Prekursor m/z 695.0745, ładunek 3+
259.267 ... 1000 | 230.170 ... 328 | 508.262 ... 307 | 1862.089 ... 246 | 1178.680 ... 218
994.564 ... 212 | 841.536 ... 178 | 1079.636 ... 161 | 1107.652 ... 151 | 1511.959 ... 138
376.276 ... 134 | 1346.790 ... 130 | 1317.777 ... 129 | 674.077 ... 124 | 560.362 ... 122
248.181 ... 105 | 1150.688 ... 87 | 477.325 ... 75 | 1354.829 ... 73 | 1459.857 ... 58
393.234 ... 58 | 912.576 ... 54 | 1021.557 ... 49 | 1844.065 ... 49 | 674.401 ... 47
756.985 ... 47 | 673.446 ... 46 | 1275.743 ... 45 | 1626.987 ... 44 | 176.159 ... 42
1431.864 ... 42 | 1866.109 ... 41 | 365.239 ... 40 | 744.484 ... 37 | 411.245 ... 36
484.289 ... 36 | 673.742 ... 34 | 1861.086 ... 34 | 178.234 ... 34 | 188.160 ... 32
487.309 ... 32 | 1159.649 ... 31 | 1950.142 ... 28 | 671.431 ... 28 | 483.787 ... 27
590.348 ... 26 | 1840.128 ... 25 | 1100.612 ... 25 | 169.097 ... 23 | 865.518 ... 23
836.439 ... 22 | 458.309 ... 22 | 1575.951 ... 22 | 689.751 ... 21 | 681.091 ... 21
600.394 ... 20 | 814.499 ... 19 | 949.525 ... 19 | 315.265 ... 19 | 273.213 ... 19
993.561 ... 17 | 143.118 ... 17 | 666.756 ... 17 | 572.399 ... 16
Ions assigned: y1 +K(tmt) 376.276, y2 +T 477.325, y10 1575.951, b1 +(tmt)-Y 393.234, b2 +N(deam) 508.262, b3 +K(tmt) 865.518, b4 +E 994.564, b5 +I 1107.652, b6 +A 1178.680, b7 +P 1275.743, b8 +A 1346.790, b9 +L 1459.857, y3-CH4SO 560.362, y4-CH4SO 673.446, y5-CH4SO 744.484, y6-CH4SO 841.536, y7-CH4SO 912.576, y10-CH4SO 1511.959, y11-CH4SO 1626.987, a1 365.239, a6 1150.688, a9 1431.864, p-CH4SO^3+ 673.742, K(tmt)EI internal 600.394, K(tmt)EIA internal 671.431, tag ion 230.170
Best hit: (tmt)-YN(deam)K(tmt)EIAPALM(ox)TK(tmt) [secure, 99%]
Molecular formula: C86[13C]12H162N17[15N]3O26S
Monoisotopic mass: 2082.2003 Da
Error: +0.6 ppm
From protein: Large ribosomal subunit protein uL5 (rplE, P12877)
Order taken from the database: none

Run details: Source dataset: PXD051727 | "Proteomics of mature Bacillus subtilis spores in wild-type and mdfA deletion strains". This one is from Bacillus subtilis PY79. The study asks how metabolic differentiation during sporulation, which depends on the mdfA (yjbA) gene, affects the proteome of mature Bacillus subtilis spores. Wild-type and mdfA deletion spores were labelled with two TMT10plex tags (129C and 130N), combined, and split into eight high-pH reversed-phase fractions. Sample details: strain: PY79; material: mature spores; extract: high pH reversed-phase peptide fraction; fraction: 5. Proteolytic enzyme: trypsin. For these measurements the instrument was Orbitrap Fusion.